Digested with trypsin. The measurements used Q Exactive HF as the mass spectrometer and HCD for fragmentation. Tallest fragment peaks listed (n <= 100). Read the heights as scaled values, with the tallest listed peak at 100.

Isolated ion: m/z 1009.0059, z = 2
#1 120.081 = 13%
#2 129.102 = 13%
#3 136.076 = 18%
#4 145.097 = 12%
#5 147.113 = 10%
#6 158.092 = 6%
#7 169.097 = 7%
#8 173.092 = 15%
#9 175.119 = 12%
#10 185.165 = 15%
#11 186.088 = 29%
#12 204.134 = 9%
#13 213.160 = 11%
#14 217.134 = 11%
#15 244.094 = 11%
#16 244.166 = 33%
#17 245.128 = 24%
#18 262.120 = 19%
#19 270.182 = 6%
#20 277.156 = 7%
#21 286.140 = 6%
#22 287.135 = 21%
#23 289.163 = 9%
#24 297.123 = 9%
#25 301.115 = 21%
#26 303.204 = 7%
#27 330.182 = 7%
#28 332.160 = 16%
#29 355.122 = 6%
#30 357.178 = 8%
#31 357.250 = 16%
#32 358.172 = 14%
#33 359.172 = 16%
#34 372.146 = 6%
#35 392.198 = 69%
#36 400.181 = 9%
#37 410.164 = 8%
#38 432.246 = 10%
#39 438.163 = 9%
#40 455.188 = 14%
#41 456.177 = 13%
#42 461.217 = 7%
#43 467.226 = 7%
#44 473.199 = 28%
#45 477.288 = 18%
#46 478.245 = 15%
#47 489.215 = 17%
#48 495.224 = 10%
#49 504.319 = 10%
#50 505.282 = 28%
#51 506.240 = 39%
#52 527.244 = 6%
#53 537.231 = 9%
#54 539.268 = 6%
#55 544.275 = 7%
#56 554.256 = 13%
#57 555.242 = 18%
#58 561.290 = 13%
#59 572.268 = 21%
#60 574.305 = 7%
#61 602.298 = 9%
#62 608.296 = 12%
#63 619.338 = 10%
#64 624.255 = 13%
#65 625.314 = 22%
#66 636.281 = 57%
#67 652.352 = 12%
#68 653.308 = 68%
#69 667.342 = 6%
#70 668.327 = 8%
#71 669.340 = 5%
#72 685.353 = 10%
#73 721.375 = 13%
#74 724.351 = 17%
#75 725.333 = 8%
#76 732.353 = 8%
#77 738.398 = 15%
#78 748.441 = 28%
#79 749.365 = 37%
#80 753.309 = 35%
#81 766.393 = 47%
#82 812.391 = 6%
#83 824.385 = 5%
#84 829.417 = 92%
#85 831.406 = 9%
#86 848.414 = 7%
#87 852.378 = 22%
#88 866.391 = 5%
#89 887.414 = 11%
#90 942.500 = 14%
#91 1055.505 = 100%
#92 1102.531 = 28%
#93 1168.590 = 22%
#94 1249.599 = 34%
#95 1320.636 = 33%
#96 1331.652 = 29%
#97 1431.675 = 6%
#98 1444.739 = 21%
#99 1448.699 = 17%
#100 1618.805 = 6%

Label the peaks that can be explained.
175.119 (y1+ +R), 289.163 (y2+ +N), 829.417 (y8+), 942.500 (y9+ +I), 1102.531 (y10+ +C(cam)), 1249.599 (y11+ +F), 1320.636 (y12+ +A), 1448.699 (y13+ +Q), 1618.805 (y15+ +GL), 213.160 (b2+ +VI), 270.182 (b3+ +G), 158.092 (y1-NH3+), 812.391 (y8-NH3+), 1431.675 (y13-NH3+), 185.165 (a2+), 120.081 (imm F)

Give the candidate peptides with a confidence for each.
VIGEGLQAFC(cam)IPGSVAENR (high, 90%)
Further peaks fit a co-eluting peptide: TANADVIYIPAYYEEVGK, charge 2, m/z 1008.50; its peaks: 147.113 (y1+), 173.092 (b2+), 204.134 (y2+), 287.135 (b3+), 303.204 (y3+), 358.172 (b4+), 432.246 (y4+), 473.199 (b5+), 561.290 (y5+), 572.268 (b6+), 685.353 (b7+), 724.351 (y6+), 848.414 (b8+), 887.414 (y7+), 1055.505 (y9+), 1168.590 (y10+), 1331.652 (y11+), 1444.739 (y12+)